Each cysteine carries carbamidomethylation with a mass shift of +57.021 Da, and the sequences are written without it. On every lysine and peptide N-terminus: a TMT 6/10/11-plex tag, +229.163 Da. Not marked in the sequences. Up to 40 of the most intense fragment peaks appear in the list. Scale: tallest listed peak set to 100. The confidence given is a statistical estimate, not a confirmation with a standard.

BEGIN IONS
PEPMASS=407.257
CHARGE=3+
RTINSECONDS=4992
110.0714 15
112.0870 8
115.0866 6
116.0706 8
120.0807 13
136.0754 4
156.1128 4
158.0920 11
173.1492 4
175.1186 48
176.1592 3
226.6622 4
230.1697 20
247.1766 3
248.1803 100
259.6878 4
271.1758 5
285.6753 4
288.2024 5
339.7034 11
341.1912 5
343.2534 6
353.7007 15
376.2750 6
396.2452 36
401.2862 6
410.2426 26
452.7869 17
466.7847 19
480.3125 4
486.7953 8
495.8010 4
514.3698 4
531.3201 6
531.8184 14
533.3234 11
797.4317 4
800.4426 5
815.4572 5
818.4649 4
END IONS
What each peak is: 112.0870 imm. R-NH3; 136.0754 imm. Y; 158.0920 y1-NH3; 175.1186 y1; 230.1697 intact tag; 271.1758 y2-NH3; 288.2024 y2; 343.2534 b1; 401.2862 y3
Interpretation: LVYVDLLR (85%) / anything else (15%)
Formula: C55[13C]4H99N12[15N]O14
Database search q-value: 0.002
Precursor neutral mass: 1218.749 Da
Residues whose order the peaks leave open: V2-D5

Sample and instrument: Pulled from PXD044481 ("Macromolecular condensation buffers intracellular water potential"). Organism: Mus musculus. Sample details: material: primary lung fibroblasts; tmt channels: control, hypoosmotic, hyperosmotic, low temperature, high temperature (duplicates) mixed in one run. Protein cleavage by trypsin. Note that the data were acquired on Q Exactive with HCD fragmentation.